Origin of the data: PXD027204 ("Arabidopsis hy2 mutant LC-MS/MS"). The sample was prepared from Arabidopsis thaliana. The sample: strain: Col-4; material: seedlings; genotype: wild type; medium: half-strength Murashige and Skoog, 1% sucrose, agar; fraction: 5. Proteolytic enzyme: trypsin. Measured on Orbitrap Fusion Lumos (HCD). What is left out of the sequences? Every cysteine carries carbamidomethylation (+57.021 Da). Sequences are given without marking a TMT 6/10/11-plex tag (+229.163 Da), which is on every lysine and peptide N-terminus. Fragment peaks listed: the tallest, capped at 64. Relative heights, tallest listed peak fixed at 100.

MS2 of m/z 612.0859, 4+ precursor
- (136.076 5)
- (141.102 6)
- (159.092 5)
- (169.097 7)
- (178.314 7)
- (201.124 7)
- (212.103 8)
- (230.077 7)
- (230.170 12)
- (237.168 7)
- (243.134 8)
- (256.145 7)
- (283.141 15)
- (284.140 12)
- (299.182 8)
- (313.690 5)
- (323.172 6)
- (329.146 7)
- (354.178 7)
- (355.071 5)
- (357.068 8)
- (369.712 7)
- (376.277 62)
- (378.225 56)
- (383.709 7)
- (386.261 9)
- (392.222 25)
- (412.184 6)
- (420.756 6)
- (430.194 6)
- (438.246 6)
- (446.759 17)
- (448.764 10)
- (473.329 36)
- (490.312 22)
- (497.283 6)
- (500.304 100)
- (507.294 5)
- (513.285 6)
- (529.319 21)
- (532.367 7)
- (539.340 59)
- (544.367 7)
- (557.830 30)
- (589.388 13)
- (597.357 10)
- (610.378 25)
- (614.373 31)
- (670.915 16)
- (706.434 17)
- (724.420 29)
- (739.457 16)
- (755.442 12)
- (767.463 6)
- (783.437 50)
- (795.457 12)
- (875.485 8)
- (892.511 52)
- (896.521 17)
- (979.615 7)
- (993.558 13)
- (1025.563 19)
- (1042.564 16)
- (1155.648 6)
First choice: GVNPWIEVDGGVTPANAYK
Match confidence: secure, 99%
Bond coverage: 13 of 18 | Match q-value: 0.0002 | Residues the ladder does not order: G1-V2, V8-V12
Fragment ions: 136.076 (immonium Y); 141.102 (int PA-CO); 159.092 (immonium W); 169.097 (int PA); 201.124 (int VT); 212.103 (int NP); 230.077 (int DGG); 230.170 (cleaved tag); 243.134 (int IE); 256.145 (int PW-CO); 283.141 (int PAN); 284.140 (int PW); 329.146 (int VDGG); 354.178 (int PANA); 376.277 (y1); 386.261 (b2); 438.246 (y6-NH3++); 446.759 (y6++); 497.283 (y7++); 500.304 (b3); 539.340 (y2); 597.357 (b4); 610.378 (y3); 724.420 (y4); 755.442 (a5); 783.437 (b5); 795.457 (y5); 875.485 (y6-NH3); 892.511 (y6); 896.521 (b6); 993.558 (y7); 1025.563 (b7)
Another precursor seems to contribute: VAEPLTSDLPNVPPQLAPK (4+), giving 473.329 (y2); 529.319 (b3); 544.367 (y3); 739.457 (b5); 979.615 (y7); 1042.564 (b8); 1155.648 (b9)